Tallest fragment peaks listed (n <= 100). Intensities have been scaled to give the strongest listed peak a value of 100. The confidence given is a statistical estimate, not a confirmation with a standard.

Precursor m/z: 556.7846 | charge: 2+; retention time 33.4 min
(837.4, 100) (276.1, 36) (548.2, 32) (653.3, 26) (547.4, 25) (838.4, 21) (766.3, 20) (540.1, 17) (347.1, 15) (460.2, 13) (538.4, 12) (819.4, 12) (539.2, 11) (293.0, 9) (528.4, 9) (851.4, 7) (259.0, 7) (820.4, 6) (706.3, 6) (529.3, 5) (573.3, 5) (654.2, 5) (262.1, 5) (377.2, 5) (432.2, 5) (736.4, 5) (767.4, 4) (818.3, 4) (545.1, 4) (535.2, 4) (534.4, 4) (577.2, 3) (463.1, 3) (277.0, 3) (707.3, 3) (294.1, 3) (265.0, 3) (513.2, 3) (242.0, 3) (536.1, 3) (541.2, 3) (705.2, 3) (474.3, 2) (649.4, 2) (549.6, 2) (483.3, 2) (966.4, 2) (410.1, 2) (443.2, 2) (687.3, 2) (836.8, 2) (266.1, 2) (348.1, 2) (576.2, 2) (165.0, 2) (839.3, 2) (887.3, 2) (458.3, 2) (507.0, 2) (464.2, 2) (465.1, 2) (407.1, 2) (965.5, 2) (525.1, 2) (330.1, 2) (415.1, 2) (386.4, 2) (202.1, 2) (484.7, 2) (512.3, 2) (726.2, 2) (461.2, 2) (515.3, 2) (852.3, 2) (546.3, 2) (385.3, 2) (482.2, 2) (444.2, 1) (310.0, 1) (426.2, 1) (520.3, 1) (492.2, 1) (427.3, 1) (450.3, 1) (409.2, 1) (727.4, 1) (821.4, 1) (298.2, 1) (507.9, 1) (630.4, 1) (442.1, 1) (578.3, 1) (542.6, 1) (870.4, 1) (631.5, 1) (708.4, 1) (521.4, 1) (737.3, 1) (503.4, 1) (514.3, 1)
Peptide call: FQAILYDDK [0.99]
Modified residues: none | Molecular formula: C52H77N11O16 | Precursor error: -0.3 ppm | Explained intensity: 61% | Bond coverage: 8 of 8 | Order not fixed by the main ion series: none
Labelled peaks:
259.0 → b2-NH3
262.1 → y2
276.1 → b2
347.1 → b3
377.2 → y3
432.2 → a4
443.2 → b4-NH3
460.2 → b4
461.2 → b4 M+1
483.3 → y8++
540.1 → y4
541.2 → y4 M+1
547.4 → precursor-H2O++
573.3 → b5
653.3 → y5
654.2 → y5 M+1
736.4 → b6
737.3 → b6 M+1
766.3 → y6
767.4 → y6 M+1
819.4 → y7-H2O
837.4 → y7
838.4 → y7 M+1
851.4 → b7
852.3 → b7 M+1
966.4 → b8

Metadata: Synthetic tryptic peptide pools, 1 h LC gradient, Orbitrap Fusion Lumos, DDA with HCD, ion trap CID, ETD fragmentation methods. The sample: run type: standard; material: synthetic tryptic peptide pool. The fragments were produced by CID. The fragment scans are low resolution (about ±0.5 m/z). Source: synthetic peptides.